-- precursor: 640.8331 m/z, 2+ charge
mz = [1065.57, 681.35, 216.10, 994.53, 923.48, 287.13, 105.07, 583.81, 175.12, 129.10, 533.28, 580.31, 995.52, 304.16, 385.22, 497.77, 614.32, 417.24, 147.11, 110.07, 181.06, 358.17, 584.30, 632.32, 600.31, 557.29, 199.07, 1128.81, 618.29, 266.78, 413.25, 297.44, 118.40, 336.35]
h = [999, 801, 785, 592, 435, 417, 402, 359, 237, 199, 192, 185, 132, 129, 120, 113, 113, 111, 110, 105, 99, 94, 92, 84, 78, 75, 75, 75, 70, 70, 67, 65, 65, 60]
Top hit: SQAAK[GG]TYLER
Match probability: 99%
Precursor error: -0.3 ppm; Bond coverage: 8 of 9; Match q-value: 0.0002; Neutral mass: 1279.652 Da; Residues the ladder does not order: S1-Q2
Fragment ions:
- y8, 1065.57
- y5, 681.35
- b2, 216.10
- y7, 994.53
- y6, 923.48
- b3, 287.13
- y1, 175.12
- y8 2+, 533.28
- y4, 580.31
- y2, 304.16
- AAK[GG] internal, 385.22
- y7 2+, 497.77
- y3, 417.24
- b4, 358.17
- prec-NH3 2+, 632.32
- b5, 600.31
- b2-NH3, 199.07

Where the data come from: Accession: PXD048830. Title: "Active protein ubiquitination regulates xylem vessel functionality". Organism of origin: Arabidopsis thaliana. Sample conditions: material: seedling; treatment: dexamethasone (DEX); dose: 10 uM; time: 6 h; medium: Murashige and Skoog medium; extract: ubiquitin remnant (K-ε-GG) peptide immunoprecipitation. Peptides were produced with trypsin as the protease. Acquisition details: instrument Q Exactive Plus, fragmentation HCD.